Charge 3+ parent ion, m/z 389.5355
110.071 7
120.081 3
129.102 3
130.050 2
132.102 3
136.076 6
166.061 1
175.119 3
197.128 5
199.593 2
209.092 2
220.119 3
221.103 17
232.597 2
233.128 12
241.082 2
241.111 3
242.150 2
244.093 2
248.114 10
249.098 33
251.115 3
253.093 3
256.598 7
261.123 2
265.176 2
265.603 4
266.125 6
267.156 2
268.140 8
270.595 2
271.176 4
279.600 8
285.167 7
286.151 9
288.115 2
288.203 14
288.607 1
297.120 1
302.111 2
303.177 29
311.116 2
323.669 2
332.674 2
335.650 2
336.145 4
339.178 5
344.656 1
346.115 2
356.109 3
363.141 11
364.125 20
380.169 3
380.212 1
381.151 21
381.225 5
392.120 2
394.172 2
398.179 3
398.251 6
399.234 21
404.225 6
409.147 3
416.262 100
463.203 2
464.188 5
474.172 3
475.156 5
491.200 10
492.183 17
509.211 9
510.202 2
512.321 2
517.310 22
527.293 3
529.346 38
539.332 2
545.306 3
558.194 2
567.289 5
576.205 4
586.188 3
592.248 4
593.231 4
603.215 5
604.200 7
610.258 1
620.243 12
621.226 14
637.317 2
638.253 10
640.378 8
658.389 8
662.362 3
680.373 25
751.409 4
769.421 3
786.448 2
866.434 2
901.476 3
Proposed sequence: QHDQELQRI (0.99)
PTMs: none
Theoretical neutral mass: 1165.5840 Da
Intensity explained: 57%
Bond coverage: 7 of 8
Source protein: Cytochrome P450 4A22 (CYP4A22, Q5TCH4)
Residues: 67-75
Neutral mass: 1165.585 Da
Peak labels:
y3: 416.26
y4: 529.35
b2-NH3: 249.10
y3-NH3: 399.23
b3: 381.15
b3-NH3: 364.13
b4-NH3: 492.18
y2: 288.20
b5-NH3: 621.23
b5-H2O: 620.24
b3-H2O: 363.14
b4-H2O: 491.20
b2-H2O: 248.11
b5: 638.25
b4: 509.21
y5-H2O: 640.38
y5: 658.39
int(QR): 285.17
imm H: 110.07
b2: 266.13
y3-H2O: 398.25
y2-NH3: 271.18
int(HD): 253.09
y6-NH3: 769.42
y1: 132.10
int(ELQR): 527.29
y7: 901.48
int(LQ): 242.15
y4-NH3: 512.32
b5-NH3^2: 311.12
y4^2: 265.18
y6: 786.45
int(DQ): 244.09
a5: 610.26

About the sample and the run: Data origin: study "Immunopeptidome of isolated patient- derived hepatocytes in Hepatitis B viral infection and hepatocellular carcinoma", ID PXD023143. The material is from Homo sapiens. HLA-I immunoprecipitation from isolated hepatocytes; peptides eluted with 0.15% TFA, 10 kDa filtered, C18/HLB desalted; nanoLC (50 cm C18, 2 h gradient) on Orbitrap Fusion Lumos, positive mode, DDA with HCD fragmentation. Experimental condition: extract: HLA-I bound peptides (immunoprecipitation). No protease digestion was performed before the peptides were measured. Setup: Orbitrap Fusion Lumos, HCD.